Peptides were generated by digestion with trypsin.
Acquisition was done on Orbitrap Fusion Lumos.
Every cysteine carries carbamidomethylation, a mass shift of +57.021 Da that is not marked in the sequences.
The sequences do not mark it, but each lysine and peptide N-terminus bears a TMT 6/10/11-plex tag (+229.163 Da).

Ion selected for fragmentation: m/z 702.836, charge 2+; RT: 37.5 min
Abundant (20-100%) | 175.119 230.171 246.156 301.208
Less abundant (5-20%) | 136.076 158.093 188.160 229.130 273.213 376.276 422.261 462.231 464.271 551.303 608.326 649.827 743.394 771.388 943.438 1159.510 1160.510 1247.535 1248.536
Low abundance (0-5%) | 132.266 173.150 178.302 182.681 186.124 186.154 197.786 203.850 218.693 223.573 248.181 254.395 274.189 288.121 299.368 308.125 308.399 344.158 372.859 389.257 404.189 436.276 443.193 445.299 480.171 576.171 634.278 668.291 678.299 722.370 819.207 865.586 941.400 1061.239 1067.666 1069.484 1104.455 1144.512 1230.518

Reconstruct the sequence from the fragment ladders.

With a charge of 2+, the precursor at m/z 702.836 amounts to 1403.657 Da as a neutral molecule.

y ladder, starting at 19.018 for water plus a proton, read from the C-terminus:
y1 175.119: +156.101 = R
y2 246.156: +71.037 = A
y4 462.231: +216.075 = possibly D + T, or E + S
y6 634.278: +172.047 = possibly D + G
y 941.400: +307.122 = an unread stretch
y 1104.455: +163.055 = Y
From the last y ion to the whole peptide (MH+): 300.21 = A with the terminal +229.16

b ions read from the N-terminal end; the starting point is a proton (1.007):
b1 301.208: +300.201 = A with the terminal +229.16
b2 464.271: +163.063 = Y
b3 551.303: +87.032 = S
b4 608.326: +57.023 = G
b5 771.388: +163.062 = Y
b7 943.438: +172.050 = possibly D + G
b9 1159.510: +216.072 = possibly D + T, or E + S
Remainder from the last b ion to MH+ minus water: 227.14 = possibly A + R, or L/I + N, or Q + V

Together the steps give AYSGY(172.050 Da)(216.072 Da)AR, with each open stretch written as its mass.

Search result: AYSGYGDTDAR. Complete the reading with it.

- GD: calculated 172.048, observed 172.050
- TD: calculated 216.075, observed 216.072
Its calculated mass is 1403.652 Da, and the precursor gives 1403.657.

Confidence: confident
Annotation:
m/z 136.076: Imm-Y
m/z 158.093: y(1)-NH3
m/z 175.119: y(1)
m/z 229.130: y(2)-NH3
m/z 230.171: tag ion
m/z 246.156: y(2)
m/z 273.213: a(1)
m/z 288.121: int(TDA)
m/z 301.208: b(1)
m/z 308.125: int(YSG)
m/z 344.158: y(3)-NH3
m/z 436.276: a(2)
m/z 462.231: y(4)
m/z 464.271: b(2)
m/z 551.303: b(3)
m/z 608.326: b(4)
m/z 634.278: y(6)
m/z 743.394: a(5)
m/z 771.388: b(5)
m/z 941.400: y(9)
m/z 943.438: b(7)
m/z 1104.455: y(10)
m/z 1159.510: b(9)
m/z 1160.510: b(9) iso1